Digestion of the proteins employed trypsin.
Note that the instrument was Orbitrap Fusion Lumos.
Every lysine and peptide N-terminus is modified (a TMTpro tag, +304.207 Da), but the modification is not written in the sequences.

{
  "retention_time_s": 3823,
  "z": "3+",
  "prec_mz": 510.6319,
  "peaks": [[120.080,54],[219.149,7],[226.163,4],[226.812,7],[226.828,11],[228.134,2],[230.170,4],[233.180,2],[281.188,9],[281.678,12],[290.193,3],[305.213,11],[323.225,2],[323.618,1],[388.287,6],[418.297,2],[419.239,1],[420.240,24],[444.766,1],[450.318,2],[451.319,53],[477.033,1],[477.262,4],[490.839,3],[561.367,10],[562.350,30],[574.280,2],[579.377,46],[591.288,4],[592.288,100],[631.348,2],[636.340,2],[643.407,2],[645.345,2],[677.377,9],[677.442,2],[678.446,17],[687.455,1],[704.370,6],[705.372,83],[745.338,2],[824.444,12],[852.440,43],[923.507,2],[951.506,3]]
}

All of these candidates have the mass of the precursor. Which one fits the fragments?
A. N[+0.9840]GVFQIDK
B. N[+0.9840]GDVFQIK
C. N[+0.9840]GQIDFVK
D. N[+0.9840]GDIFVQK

D, i.e. N[+0.9840]GDIFVQK.

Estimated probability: 0.99
Annotated peaks: 120.080 -> F immonium | 226.163 -> y1++ | 228.134 -> internal-VQ | 281.678 -> y2-NH3++ | 290.193 -> y2++ | 305.213 -> tag ion | 420.240 -> b1 | 451.319 -> y1 | 477.262 -> b2 | 561.367 -> y2-H2O | 562.350 -> y2-NH3 | 574.280 -> b3-H2O | 579.377 -> y2 | 592.288 -> b3 | 677.377 -> a4 | 678.446 -> y3 | 705.372 -> b4 | 824.444 -> a5 | 852.440 -> b5 | 923.507 -> a6 | 951.506 -> b6